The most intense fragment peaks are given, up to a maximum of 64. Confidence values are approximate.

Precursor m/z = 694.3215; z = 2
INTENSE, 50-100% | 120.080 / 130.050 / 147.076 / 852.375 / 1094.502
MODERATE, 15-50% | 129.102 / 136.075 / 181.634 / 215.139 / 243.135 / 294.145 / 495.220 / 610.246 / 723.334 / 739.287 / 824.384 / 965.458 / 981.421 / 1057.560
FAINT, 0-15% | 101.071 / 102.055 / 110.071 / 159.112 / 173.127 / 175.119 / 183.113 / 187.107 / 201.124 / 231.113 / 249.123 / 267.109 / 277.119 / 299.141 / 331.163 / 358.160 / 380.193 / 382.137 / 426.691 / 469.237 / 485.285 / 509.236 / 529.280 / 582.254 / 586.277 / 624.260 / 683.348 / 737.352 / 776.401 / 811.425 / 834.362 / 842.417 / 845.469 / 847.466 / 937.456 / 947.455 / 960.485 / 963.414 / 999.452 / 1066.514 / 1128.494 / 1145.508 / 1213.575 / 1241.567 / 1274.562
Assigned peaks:
y1 +Q: 147.08
y2 +F: 294.15
y9: 1145.51
y10 +E: 1274.56
b2 +IE: 243.14
b3 +D: 358.16
b5 +ID: 586.28
b6 +H: 723.33
b7 +E: 852.38
b7(2+): 426.69
b8 +I: 965.46
b9 +E: 1094.50
b10 +F: 1241.57
y1-NH3: 130.05
y2-NH3: 277.12
y9-NH3: 1128.49
b7-H2O: 834.36
b8-H2O: 947.46
a2: 215.14
a7: 824.38
a9: 1066.51
a10: 1213.58
internal-HE: 267.11
internal-HEI: 380.19
internal-DHE: 382.14
internal-IDHE: 495.22
internal-HEIE: 509.24
Imm-Q: 101.07
Imm-E: 102.06
Imm-H: 110.07
Imm-F: 120.08
Sequence: IEDIDHEIEFQ (confident)
Elemental formula: C61H90N14O23
Mass error: -1.4 ppm
Order taken from the database: I4-D5

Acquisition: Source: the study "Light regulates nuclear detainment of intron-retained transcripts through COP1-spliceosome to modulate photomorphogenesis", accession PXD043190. organism=Arabidopsis thaliana. Experimental condition: genotype: DCS1 overexpression (YFP tag); treatment: immunoprecipitation bait DCS1 (YFP tag). The proteins had been digested by trypsin. Precursors were fragmented using HCD; instrument: Orbitrap Fusion.